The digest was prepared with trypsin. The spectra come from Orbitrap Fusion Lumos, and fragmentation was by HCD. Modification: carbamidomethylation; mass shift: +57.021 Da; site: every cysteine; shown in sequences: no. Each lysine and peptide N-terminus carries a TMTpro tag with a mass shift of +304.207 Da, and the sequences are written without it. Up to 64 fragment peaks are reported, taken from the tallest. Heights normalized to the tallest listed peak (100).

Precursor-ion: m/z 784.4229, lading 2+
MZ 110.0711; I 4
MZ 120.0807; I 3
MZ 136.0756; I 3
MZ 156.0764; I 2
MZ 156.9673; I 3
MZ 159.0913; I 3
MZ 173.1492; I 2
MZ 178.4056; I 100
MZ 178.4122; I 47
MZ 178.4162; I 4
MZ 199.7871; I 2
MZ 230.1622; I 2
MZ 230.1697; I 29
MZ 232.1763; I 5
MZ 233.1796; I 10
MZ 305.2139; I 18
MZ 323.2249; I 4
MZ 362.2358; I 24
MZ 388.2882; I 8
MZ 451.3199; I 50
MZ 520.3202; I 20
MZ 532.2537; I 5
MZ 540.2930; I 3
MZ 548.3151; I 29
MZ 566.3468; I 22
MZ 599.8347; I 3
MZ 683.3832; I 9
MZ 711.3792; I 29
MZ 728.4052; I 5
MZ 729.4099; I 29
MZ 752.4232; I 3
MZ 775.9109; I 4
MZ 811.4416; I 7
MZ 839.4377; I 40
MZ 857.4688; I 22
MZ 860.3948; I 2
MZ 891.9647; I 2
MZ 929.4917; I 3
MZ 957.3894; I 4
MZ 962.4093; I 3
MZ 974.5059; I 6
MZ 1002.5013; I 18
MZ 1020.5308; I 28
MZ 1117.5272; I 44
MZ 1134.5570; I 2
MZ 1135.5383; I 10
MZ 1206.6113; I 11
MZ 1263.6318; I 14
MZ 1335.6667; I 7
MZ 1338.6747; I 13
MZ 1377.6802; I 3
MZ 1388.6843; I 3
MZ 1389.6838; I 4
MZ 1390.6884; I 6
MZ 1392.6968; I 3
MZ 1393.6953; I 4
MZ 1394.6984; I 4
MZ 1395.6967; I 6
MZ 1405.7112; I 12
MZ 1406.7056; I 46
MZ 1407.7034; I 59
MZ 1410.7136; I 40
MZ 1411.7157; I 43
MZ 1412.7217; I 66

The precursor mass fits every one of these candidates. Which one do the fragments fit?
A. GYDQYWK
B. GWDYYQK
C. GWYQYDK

C. Ion matches (b and y): 4 for A, 6 for B and 12 for C.

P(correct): 99%
What each peak is: imm. Y 136.0756; imm. W 159.0913; cleaved tag 305.2139; b1 362.2358; y1 451.3199; a2 520.3202; b2 548.3151; y2 566.3468; a3 683.3832; b3 711.3792; y3 729.4099; p-NH3 2+ 775.9109; a4 811.4416; b4 839.4377; y4 857.4688; a5 974.5059; b5 1002.5013; y5 1020.5308; b6 1117.5272; y6 1206.6113